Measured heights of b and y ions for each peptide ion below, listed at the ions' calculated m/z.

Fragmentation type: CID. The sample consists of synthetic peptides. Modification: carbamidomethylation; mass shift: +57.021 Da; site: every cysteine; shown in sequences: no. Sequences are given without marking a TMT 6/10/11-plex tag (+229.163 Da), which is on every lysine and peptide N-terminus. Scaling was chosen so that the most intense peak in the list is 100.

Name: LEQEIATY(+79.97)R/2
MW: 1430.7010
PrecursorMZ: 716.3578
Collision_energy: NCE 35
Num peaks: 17
343.254 41 b1
416.684 1 y6^2
418.149 7 y2
472.297 78 b2
519.196 22 y3
545.234 1 y8^2
590.233 52 y4
600.355 42 b3
703.317 72 y5
729.398 100 b4
832.360 10 y6
842.482 86 b5
913.519 70 b6
960.419 25 y7
1014.567 26 b7
1089.461 16 y8
1257.597 33 b8

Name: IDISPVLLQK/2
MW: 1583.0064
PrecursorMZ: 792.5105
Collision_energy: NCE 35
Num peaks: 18
343.254 14 b1
376.276 20 y1
458.281 100 b2
504.334 22 y2
571.365 34 b3
617.418 24 y3
658.397 49 b4
730.502 19 y4
755.450 2 b5
829.571 3 y5
854.518 20 b6
926.624 78 y6
967.603 25 b7
1013.656 63 y7
1080.687 22 b8
1126.740 70 y8
1208.745 15 b9
1241.767 35 y9

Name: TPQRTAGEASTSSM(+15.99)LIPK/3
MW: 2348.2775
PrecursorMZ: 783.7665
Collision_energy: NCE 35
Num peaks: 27
331.218 5 b1
356.719 2 b4^2
376.276 11 y1
473.328 100 y2
535.793 6 b8^2
571.312 3 b9^2
586.413 12 y3
614.828 4 b10^2
665.352 7 b11^2
699.497 9 y4
704.881 1 y11^2
708.868 9 b12^2
752.384 37 b13^2
768.911 7 y13^2
825.901 25 b14^2
846.532 2 y5
882.443 47 b15^2
884.515 3 b6
933.564 2 y6
938.985 74 b16^2
941.537 1 b7
987.512 1 b17^2
1010.041 11 y17^2
1020.596 2 y7
1070.579 1 b8
1141.616 1 b9
1228.648 1 b10

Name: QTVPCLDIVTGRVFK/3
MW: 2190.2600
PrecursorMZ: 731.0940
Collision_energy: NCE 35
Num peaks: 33
358.229 11 b1
376.276 11 y1
389.760 2 y4^2
418.271 2 y5^2
459.276 17 b2
468.795 2 y6^2
518.329 2 y7^2
523.344 13 y2
558.345 40 b3
574.871 98 y8^2
622.413 12 y3
632.385 5 y9^2
655.398 2 b4
688.927 4 y10^2
768.942 3 y11^2
778.514 1 y4
785.435 9 b12^2
815.428 4 b5
817.469 100 y12^2
834.969 1 b13^2
835.535 3 y5
867.003 17 y13^2
908.503 10 b14^2
917.527 40 y14^2
928.512 2 b6
936.583 6 y6
1035.651 4 y7
1043.539 41 b7
1148.735 3 y8
1156.623 3 b8
1255.692 2 b9
1263.762 2 y9
1633.930 4 y12

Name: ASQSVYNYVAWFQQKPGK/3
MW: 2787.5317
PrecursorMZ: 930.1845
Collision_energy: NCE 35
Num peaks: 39
301.207 3 b1
376.276 19 y1
388.239 4 b2
433.297 4 y2
444.308 6 y4^2
508.337 3 y5^2
516.298 8 b3
530.350 71 y3
603.330 12 b4
645.900 13 y7^2
702.398 30 b5
738.940 28 y8^2
774.459 20 y9^2
865.462 14 b6
887.608 29 y4
905.524 10 y11^2
962.546 9 y12^2
979.505 22 b7
1015.666 11 y5
1044.078 10 y13^2
1093.612 6 y14^2
1130.102 100 b15^2
1137.128 10 y15^2
1142.568 21 b8
1143.725 23 y6
1178.628 1 b16^2
1201.157 3 y16^2
1207.139 5 b17^2
1241.636 24 b9
1244.673 12 y17^2
1290.793 19 y7
1312.673 30 b10
1476.873 7 y8
1498.753 7 b11
1547.910 8 y9
1645.821 4 b12
1646.978 5 y10
1773.880 2 b13
1901.938 2 b14

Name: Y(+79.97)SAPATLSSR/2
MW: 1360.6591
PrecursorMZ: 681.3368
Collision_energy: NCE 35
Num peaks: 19
262.151 9 y2
349.183 25 y3
401.725 1 y8^2
445.241 17 y9^2
462.267 30 y4
473.200 31 b1
560.232 28 b2
563.315 37 y5
631.269 100 b3
634.352 9 y6
728.322 6 b4
731.405 96 y7
799.359 60 b5
802.442 27 y8
889.474 50 y9
900.407 8 b6
1013.491 9 b7
1100.523 3 b8
1187.555 14 b9

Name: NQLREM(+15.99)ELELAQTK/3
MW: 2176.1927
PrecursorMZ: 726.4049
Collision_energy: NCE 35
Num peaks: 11
376.276 33 y1
477.323 50 y2
573.792 17 b7^2
605.382 50 y3
630.334 17 b8^2
676.419 100 y4
694.856 83 b9^2
751.398 50 b10^2
786.916 50 b11^2
789.503 33 y5
850.946 50 b12^2

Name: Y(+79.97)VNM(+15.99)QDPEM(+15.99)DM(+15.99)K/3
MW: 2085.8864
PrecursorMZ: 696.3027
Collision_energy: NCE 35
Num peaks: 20
376.276 11 y1
393.190 4 y4^2
473.200 4 b1
506.238 100 y6^2
523.311 6 y2
563.752 24 y7^2
572.268 3 b2
627.781 4 y8^2
638.338 11 y3
686.311 17 b3
758.320 3 y10^2
785.373 8 y4
807.854 2 y11^2
833.347 5 b4
914.416 2 y5
961.405 13 b5
1011.469 13 y6
1076.432 41 b6
1126.496 3 y7
1302.527 2 b8